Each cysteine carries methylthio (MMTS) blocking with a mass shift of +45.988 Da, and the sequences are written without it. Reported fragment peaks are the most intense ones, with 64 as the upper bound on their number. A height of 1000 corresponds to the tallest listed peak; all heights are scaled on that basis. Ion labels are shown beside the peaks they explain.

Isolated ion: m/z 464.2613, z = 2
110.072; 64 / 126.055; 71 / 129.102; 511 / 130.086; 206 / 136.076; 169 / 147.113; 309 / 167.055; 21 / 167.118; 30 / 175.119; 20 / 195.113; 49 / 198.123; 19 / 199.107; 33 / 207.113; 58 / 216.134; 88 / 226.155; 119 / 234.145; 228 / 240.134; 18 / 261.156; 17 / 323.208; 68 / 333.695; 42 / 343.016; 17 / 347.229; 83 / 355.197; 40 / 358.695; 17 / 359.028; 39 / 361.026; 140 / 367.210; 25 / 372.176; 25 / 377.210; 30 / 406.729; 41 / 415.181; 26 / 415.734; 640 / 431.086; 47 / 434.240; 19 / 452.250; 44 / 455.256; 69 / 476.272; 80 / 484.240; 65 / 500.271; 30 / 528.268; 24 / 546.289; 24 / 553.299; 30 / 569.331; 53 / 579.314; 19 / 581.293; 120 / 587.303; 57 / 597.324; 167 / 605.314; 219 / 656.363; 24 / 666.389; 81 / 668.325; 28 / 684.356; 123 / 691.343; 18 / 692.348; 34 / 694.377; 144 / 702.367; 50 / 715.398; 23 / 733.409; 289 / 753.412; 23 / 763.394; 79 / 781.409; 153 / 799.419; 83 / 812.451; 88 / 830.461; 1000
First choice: no peptide assigned

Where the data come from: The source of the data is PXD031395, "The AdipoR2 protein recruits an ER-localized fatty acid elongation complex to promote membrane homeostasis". Organisms in this study: Caenorhabditis elegans and Homo sapiens. Recorded for this sample: strain: HEK293; material: cells; genotype: HA::AdipoR2 stable expression; extract: anti-HA immunoprecipitate; method: Q Exactive HF, HCD. Protein digestion was performed with trypsin. MS/MS fragmentation: HCD.